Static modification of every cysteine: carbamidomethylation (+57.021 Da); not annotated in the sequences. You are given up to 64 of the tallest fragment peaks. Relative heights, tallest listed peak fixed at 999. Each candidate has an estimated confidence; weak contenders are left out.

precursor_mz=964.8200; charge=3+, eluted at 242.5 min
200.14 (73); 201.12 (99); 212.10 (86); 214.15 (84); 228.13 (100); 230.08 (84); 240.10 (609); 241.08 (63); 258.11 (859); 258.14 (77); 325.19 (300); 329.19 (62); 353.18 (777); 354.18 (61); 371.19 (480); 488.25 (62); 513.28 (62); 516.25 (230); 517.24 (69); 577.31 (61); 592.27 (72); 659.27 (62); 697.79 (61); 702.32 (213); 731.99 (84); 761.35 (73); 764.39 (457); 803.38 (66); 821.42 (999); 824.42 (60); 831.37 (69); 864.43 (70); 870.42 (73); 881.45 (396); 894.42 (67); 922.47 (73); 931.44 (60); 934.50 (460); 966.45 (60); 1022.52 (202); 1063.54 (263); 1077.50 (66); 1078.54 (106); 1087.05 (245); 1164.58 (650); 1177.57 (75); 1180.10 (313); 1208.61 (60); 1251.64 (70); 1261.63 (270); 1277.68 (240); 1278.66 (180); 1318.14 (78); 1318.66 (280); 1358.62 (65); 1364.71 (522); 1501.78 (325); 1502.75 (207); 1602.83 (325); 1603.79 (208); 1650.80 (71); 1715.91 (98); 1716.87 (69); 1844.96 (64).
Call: EQLYWELSQLTHSITELGPYTLDR, firm
Modified residues: none
Molecular formula: C131H198N32O42
Explained intensity: 71%
Protein match: Mucin-16 (MUC16, Q8WXI7)
Residues: 13565-13588
Species: Homo sapiens
Fragment matches: 821.42 [y7], 258.11 [b2], 353.18 [b3-H2O], 1164.58 [y10], 240.10 [b2-H2O], 1364.71 [y12], 371.19 [b3], 934.50 [y8], 764.39 [y6], 1602.83 [y14], 1501.78 [y13], 1180.10 [y20^2+], 1261.63 [y21^2+], 1063.54 [y9], 1087.05 [y19^2+], 1277.68 [y11], 516.25 [b4-H2O], 702.32 [b5-H2O], 1022.52 [y18^2+], 1078.54 [y19-NH3^2+], 201.12 [internal-LS], 1715.91 [y15], 1177.57 [b9], 922.47 [y16^2+], 517.24 [b4-NH3], 831.37 [b6-H2O], 241.08 [b2-NH3]

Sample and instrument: Origin (species): Homo sapiens. The study asks which proteins and pathways depend on ARID1A status in ovarian clear cell carcinoma cell lines. ARID1A wild-type OVCA429 cells with or without CRISPR knockout of ARID1A, and ARID1A-mutant OVISE cells with or without doxycycline-induced wild-type ARID1A expression, were compared by label-free proteomics in biological triplicates. Recorded for this sample: strain: OVISE; material: cultured cells; genotype: ARID1A mutant with tet-inducible wild-type ARID1A; treatment: doxycycline (ARID1A induction); dose: 1 µg/ml; time: 96 h; medium: RPMI 1640 with 10% fetal calf serum. Enzyme: trypsin. Fragmentation was carried out by HCD.